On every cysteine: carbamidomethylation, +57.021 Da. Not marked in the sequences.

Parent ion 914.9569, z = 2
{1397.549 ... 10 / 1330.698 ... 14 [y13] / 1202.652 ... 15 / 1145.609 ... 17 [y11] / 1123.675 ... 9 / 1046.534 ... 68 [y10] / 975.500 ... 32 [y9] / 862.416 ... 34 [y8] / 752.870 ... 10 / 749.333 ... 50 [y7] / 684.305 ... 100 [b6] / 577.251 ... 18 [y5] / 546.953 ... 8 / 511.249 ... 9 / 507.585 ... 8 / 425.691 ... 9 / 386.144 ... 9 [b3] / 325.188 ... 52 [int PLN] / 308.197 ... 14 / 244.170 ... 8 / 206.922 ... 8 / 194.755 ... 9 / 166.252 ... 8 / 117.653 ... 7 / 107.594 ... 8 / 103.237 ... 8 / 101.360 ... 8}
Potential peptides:
1) (+42.01)-MDPLNAVALITAGCGQR, 99%
Mods: acetylation on the N-terminus
Molecular formula: C76H129N23O25S2
Calculated mass: 1827.8971 Da
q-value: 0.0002
Protein's organism: Trypanosoma brucei
Order not shown by the fragments: M1-P3, N5-A6, T11-A12, G13-R17

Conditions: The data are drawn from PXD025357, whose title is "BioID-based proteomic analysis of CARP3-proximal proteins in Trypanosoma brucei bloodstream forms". The sample analysed here came from Trypanosoma brucei. BioID streptavidin enrichment; short SDS-PAGE single band, reduction, alkylation, in-gel trypsin digest; nanoLC C18 108 min gradient on Q Exactive, positive mode, top-12 data-dependent HCD. Recorded for this sample: material: cells; time: bloodstream form. Proteolytic enzyme: trypsin. These spectra were measured on Q Exactive. Where isotope peaks gave a fragment's charge, it was converted to its singly charged m/z.